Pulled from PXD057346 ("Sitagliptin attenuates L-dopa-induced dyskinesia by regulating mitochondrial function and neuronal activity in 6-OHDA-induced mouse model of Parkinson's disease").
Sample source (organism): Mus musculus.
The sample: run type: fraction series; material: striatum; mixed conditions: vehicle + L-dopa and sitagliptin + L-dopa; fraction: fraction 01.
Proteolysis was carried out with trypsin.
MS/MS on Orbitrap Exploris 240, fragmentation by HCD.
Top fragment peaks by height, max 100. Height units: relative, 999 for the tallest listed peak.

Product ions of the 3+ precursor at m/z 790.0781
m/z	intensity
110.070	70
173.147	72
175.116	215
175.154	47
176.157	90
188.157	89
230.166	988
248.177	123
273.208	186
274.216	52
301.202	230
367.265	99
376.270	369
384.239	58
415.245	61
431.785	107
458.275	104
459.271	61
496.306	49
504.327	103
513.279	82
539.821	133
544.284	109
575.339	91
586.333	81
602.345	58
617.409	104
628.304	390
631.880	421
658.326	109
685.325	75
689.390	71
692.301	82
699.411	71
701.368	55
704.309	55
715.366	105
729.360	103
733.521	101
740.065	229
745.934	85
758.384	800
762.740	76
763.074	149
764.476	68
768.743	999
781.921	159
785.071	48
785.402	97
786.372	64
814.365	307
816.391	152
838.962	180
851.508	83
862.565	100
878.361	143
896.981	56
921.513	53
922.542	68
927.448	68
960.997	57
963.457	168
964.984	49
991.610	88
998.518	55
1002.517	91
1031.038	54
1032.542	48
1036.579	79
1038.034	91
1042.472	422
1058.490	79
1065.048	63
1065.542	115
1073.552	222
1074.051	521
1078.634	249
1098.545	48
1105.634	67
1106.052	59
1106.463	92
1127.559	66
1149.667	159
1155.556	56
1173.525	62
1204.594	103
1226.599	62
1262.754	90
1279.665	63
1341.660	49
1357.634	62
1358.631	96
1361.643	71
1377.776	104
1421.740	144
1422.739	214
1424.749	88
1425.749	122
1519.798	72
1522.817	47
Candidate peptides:
1. [TMT6plex]-AM[Oxidation]EN[Deamidated]GEIDLASEEK[TMT6plex]K[TMT6plex] [98%]
Formula: C92[13C]12H173N20[15N]3O36S | Monoisotopic mass: 2367.2448 Da | Matched intensity: 49% | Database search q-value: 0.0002 | Taxon: Mus musculus | Measured neutral mass: 2367.212 Da | Residues whose order the peaks leave open: E3-N4, G5-E6
Ions assigned: 230.166: cleaved tag, 273.208: a1, 301.202: b1, 367.265: y2 2+, 376.270: y1, 384.239: b2-CH4SO, 431.785: y3 2+, 496.306: y4 2+, 513.279: b3-CH4SO, 539.821: y5 2+, 575.339: y6 2+, 628.304: b4-CH4SO, 631.880: y7 2+, 685.325: b5-CH4SO, 689.390: y8 2+, 692.301: b4, 733.521: y2, 745.934: y9 2+, 768.743: prec-CH4SO 3+, 814.365: b6-CH4SO, 838.962: y11 2+, 862.565: y3, 878.361: b6, 927.448: b7-CH4SO, 960.997: y13 2+, 991.610: y4, 1042.472: b8-CH4SO, 1078.634: y5, 1106.463: b8, 1149.667: y6, 1155.556: b9-CH4SO, 1226.599: b10-CH4SO, 1262.754: y7, 1377.776: y8